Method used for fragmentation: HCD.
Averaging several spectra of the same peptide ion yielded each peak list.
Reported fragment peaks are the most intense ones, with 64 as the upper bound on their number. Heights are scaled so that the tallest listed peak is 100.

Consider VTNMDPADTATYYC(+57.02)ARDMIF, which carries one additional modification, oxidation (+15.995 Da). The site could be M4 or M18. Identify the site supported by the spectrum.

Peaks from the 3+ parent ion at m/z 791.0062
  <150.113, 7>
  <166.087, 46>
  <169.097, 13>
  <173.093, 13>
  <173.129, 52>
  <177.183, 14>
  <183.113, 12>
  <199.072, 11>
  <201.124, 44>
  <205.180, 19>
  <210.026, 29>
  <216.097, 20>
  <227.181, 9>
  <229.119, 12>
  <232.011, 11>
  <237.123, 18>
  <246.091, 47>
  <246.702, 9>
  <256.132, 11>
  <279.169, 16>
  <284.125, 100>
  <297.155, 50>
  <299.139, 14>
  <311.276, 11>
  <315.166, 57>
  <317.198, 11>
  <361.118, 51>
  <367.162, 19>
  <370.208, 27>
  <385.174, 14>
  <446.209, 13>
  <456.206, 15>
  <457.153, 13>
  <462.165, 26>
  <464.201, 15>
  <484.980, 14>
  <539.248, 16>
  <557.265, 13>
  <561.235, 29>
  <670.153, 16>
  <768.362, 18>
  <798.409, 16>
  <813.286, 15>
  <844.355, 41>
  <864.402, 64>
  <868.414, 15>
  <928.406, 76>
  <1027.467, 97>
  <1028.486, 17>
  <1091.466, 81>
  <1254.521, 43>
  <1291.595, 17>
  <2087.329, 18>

The ion evidence from y7+ at 928.406, y8+ at 1091.466 and y9+ at 1254.521 matches a modified M18 and not a modification on M4. Site assignment: M18 (VTNMDPADTATYYC(+57.02)ARDM(+15.99)IF).

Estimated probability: 99%
Fragment annotation: y1+ at 166.09; y2+ at 279.17; y6+ at 768.36; y7+ at 928.41; y8+ at 1091.47; y9+ at 1254.52; b2+ at 201.12; b3+ at 315.17; b4+ at 446.21; b5+ at 561.24; b8+ at 844.36; y7-CH4SO+ at 864.40; y8-CH4SO+ at 1027.47; y10-CH4SO+ at 1291.60; b2-H2O+ at 183.11; b3-H2O+ at 297.16; a2+ at 173.13; internal PA at 169.10; internal TA at 173.09; internal TN at 216.10; internal NM at 246.09; internal DPA at 284.13; internal NMD at 361.12; internal PADT at 385.17; internal PADTA at 456.21; internal TNMD at 462.17; internal PADTAT at 557.27; y8-CH4SO+ isotope at 1028.49